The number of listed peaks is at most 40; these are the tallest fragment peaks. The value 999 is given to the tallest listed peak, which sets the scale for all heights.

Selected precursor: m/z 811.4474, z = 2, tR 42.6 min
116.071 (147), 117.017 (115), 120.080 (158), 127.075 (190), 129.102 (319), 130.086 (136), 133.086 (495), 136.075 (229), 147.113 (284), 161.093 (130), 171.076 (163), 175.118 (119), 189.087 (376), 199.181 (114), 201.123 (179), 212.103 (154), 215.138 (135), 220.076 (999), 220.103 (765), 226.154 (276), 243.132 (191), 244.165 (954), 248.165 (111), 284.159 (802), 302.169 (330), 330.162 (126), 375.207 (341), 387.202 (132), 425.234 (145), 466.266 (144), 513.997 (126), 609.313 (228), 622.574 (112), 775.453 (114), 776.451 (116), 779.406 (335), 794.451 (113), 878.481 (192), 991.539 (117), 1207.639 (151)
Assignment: TSLLESLVGLSFMPK
Confidence: 0.99
Modifications: none; Formula: C74H124N16O22S; Error: +0.3 ppm; Explained intensity: 55%; Cleavages seen: 9 of 14; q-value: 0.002; From protein: Dynamin homologue (dyn, Q6KF55); Residues: 40-54; Protein's organism: Plasmodium falciparum; Measured neutral mass: 1620.880 Da
Assignments:
* 244.165 = y2
* 284.159 = b3-H2O
* 189.087 = b2
* 375.207 = y3
* 779.406 = y7
* 302.169 = b3
* 129.102 = y1-H2O
* 147.113 = y1
* 226.154 = y2-H2O
* 609.313 = y5
* 878.481 = y8
* 243.132 = int(LE)
* 201.123 = int(SL)
* 171.076 = b2-H2O
* 120.080 = imm. F
* 1207.639 = y11
* 130.086 = y1-NH3
* 215.138 = int(LE-CO)
* 161.093 = a2

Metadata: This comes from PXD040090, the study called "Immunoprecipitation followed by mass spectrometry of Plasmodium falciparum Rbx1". Origin (species): Plasmodium falciparum 3D7. Sample details: genotype: episomal PfRbx1-myc expression; treatment: Myc-Trap immunoprecipitation; extract: anti-Myc immunoprecipitate eluate. The peptides result from digestion with trypsin. Instrument: Q Exactive HF; fragmentation: HCD.